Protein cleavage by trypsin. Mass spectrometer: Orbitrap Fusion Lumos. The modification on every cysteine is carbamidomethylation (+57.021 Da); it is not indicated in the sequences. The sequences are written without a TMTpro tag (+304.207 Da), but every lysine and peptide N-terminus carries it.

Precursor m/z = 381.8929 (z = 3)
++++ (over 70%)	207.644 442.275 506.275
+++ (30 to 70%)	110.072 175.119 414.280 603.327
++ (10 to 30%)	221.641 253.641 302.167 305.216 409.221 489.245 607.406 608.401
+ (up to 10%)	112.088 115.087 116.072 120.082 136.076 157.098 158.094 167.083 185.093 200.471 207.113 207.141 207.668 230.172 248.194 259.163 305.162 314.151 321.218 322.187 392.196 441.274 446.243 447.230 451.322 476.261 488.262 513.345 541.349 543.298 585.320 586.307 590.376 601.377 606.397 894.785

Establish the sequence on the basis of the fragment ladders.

Precursor neutral mass is 1142.657 Da (m/z 381.8929, charge state 3+).

y ions: C-terminus first, starting mass water plus a proton (19.018):
y1 175.119: +156.101 = R
y2 322.187: +147.068 = F
y3 409.221: +87.034 = S
y4 506.275: +97.054 = P
y5 603.327: +97.052 = P
Gap between the last y ion and the whole peptide (MH+): 540.34 = a gap that fits H + V, after taking off the terminal +304.21 (order open)

b series | from N-terminus | start H+ (1.007):
b1 442.275: +441.268 = H with the terminal +304.21
b2 541.349: +99.074 = V

The peptide comes out as HVPPSFR, calculated mass 1142.652 Da.

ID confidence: firm
Annotated peaks:
  110.072 immonium H
  112.088 immonium R-NH3
  120.082 immonium F
  157.098 internal PS-CO
  158.094 y1-NH3
  167.083 internal PS-H2O
  175.119 y1
  185.093 internal PS
  221.641 b1++
  253.641 y4++
  302.167 y5++
  305.162 y2-NH3
  305.216 intact tag
  322.187 y2
  392.196 y3-NH3
  409.221 y3
  414.280 a1
  442.275 b1
  488.262 y4-H2O
  489.245 y4-NH3
  506.275 y4
  513.345 a2
  541.349 b2
  585.320 y5-H2O
  586.307 y5-NH3
  603.327 y5